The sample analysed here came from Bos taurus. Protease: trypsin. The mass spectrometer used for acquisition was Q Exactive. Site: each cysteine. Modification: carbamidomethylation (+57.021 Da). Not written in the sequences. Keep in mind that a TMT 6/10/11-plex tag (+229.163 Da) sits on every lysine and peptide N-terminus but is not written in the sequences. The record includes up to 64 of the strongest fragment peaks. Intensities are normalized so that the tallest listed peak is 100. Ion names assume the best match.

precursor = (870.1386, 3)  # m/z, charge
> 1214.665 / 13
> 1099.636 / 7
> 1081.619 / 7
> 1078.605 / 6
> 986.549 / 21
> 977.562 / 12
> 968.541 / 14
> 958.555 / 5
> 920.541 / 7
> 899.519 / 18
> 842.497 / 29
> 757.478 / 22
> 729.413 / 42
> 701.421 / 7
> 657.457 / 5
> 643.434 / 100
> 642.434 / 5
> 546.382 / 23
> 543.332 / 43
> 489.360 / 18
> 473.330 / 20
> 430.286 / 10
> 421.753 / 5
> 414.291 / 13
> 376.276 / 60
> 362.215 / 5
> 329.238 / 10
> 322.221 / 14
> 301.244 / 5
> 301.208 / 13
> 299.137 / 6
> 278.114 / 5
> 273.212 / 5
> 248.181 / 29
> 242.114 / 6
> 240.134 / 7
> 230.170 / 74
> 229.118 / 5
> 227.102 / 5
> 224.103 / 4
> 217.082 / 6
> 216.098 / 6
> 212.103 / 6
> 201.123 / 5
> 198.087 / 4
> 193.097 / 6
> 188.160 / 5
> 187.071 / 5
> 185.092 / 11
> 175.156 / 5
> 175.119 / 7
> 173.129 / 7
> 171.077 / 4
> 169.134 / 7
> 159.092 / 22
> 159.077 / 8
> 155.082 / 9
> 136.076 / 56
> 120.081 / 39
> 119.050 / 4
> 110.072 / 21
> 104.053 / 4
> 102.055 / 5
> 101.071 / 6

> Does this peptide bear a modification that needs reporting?
None to report.

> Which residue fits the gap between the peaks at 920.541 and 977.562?
Peak-to-peak difference 57.021; matches glycine (G), residue mass 57.021.

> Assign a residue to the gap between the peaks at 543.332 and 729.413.
The spacing comes out at 186.081. That corresponds to tryptophan (W), residue mass 186.079.

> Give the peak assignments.
| m/z | ion |
|---|---|
| 376.276 | y1 |
| 489.360 | y2 |
| 546.382 | y3 |
| 643.434 | y4 |
| 322.221 | y4 2+ |
| 757.478 | y5 |
| 920.541 | y6 |
| 977.562 | y7 |
| 1078.605 | y8 |
| 301.208 | b1 |
| 414.291 | b2 |
| 543.332 | b3 |
| 729.413 | b4 |
| 842.497 | b5 |
| 899.519 | b6 |
| 986.549 | b7 |
| 1099.636 | b8 |
| 1214.665 | b9 |
| 968.541 | b7-H2O |
| 1081.619 | b8-H2O |
| 273.212 | a1 |
| 701.421 | a4 |
| 958.555 | a7 |
| 155.082 | internal PG |
| 159.077 | internal TG |
| 173.129 | internal SI-CO |
| 198.087 | internal TGG-H2O |
| 201.123 | internal SI |
| 212.103 | internal NP |
| 216.098 | internal TGG |
| 217.082 | internal DT |
| 229.118 | internal ID |
| 278.114 | internal YN |
| 102.055 | Imm-E |
| 136.076 | Imm-Y |
| 159.092 | Imm-W |
| 230.170 | tag ion |

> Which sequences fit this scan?
ALEWLGSIDTGGTTGYNPGLK (fairly high); or ALEWLGSIDTGGNSGYNPGLK selected as M+1 (very low)
More than one sequence is compatible with the scan.